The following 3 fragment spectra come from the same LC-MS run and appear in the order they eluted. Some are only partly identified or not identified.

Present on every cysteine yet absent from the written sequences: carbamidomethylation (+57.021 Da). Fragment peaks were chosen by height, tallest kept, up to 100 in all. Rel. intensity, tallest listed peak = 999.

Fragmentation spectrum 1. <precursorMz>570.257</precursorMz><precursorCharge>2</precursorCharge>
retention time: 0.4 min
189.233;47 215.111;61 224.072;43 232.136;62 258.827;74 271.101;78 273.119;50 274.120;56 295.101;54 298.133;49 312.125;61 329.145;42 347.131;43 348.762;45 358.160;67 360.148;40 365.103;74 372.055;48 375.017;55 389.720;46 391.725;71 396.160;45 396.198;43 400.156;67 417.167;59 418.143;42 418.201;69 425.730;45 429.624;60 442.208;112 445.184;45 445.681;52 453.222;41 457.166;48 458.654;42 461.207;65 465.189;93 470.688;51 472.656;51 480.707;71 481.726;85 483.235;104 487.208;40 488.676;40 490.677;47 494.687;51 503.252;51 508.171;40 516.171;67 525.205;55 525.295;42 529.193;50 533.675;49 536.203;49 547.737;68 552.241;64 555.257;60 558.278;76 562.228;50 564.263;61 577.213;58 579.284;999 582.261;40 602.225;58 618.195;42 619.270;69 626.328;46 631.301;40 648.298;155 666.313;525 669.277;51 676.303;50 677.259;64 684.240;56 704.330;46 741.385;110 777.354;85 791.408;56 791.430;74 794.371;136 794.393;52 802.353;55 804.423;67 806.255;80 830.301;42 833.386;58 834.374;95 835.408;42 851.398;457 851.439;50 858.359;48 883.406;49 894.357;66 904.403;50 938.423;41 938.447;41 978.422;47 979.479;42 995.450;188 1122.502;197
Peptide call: GSGSGQSPSYGR
Certainty: 99%
PTMs: none
Elemental formula: C45H70N16O19
Ion assignments: 232.136 -> y2; 579.284 -> y5; 666.313 -> y6; 794.371 -> y7; 851.398 -> y8; 938.423 -> y9; 995.450 -> y10; 215.111 -> y2-NH3; 648.298 -> y6-H2O; 777.354 -> y7-NH3; 833.386 -> y8-H2O; 834.374 -> y8-NH3; 461.207 -> y9-NH3 2+; 978.422 -> y10-NH3; 271.101 -> b4-H2O; 457.166 -> b6-NH3; 360.148 -> int. SGQS

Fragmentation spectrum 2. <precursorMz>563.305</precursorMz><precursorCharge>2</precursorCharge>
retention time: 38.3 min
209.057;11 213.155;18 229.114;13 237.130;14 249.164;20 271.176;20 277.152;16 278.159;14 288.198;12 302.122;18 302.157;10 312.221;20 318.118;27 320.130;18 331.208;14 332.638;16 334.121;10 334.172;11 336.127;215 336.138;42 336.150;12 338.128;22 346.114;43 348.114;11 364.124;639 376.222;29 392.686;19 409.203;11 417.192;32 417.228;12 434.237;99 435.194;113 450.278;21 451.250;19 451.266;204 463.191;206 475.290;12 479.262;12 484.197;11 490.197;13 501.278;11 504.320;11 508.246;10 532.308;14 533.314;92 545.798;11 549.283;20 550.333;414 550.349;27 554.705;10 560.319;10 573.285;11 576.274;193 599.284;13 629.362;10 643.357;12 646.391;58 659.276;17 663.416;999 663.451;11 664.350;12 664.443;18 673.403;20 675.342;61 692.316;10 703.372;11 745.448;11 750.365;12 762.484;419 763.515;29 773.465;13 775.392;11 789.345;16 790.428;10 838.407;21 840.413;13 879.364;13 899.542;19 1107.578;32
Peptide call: not identified

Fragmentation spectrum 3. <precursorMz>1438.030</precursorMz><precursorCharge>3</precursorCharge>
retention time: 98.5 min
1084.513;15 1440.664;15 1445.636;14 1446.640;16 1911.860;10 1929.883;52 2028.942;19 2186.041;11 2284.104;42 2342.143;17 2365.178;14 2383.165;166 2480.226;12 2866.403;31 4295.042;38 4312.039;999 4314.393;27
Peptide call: ATGSSLDQELQLDHSSMGLTIVVPWSLPEDLLEDM(ox)SEPR
Certainty: 60%
Ion assignments: 1446.640 -> y12; 1929.883 -> y16; 2028.942 -> y17; 2342.143 -> y20; 2284.104 -> b22; 2383.165 -> b23; 2480.226 -> b24; 2866.403 -> b27; 1911.860 -> y16-H2O; 1084.513 -> b21-NH3 2+; 2365.178 -> b23-H2O; 4312.039 -> precursor

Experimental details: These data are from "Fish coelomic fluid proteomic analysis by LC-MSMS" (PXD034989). The study characterises the proteome of rainbow trout coelomic fluid and looks for proteins that explain why salmonid eggs stay viable after ovulation. Coelomic fluid from three salmonid species was compared with ovarian fluid from non-salmonid fishes. Rainbow trout coelomic fluid was also fractionated by gel filtration and anion exchange, and the fractions that preserved egg viability were analysed. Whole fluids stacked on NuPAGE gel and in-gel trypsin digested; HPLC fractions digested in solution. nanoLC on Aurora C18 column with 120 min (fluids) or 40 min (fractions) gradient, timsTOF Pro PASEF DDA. Protein cleavage by trypsin. The measurements were made on timsTOF Pro.